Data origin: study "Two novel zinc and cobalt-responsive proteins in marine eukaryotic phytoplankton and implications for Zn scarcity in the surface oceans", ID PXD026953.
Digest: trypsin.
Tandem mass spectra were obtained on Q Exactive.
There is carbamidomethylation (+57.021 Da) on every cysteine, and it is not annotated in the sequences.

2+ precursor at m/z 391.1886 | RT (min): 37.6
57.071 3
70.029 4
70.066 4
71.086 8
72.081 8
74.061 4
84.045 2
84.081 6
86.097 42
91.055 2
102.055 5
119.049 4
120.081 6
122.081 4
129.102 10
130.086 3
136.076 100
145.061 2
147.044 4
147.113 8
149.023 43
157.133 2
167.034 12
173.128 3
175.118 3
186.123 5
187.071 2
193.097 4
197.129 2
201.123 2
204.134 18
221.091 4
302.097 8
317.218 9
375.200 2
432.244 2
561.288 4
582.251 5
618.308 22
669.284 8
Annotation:
84.045	immonium E-18
84.081	immonium K-17
86.097	immonium L/I
102.055	immonium E
129.102	y1-18
130.086	y1-17
136.076	immonium Y
147.113	y1
186.123	y2-18
187.071	internal GE
193.097	a2
204.134	y2
221.091	b2
302.097	internal GED
317.218	y3
432.244	y4
561.288	y5
618.308	y6
Candidate peptides: {"YGEDLGK": "99%"}
Chemical formula: C34H52N8O13
Precursor error: -3.5 ppm
Intensity explained: 65%
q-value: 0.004
Protein match: DnaJ-like protein C11 C-terminal domain-containing protein (PHATR_44121, B5Y5E7)
Position in protein: 471-477
Observed mass: 780.363 Da
Peptide ends: one end was not made by the enzyme
Order taken from the database: none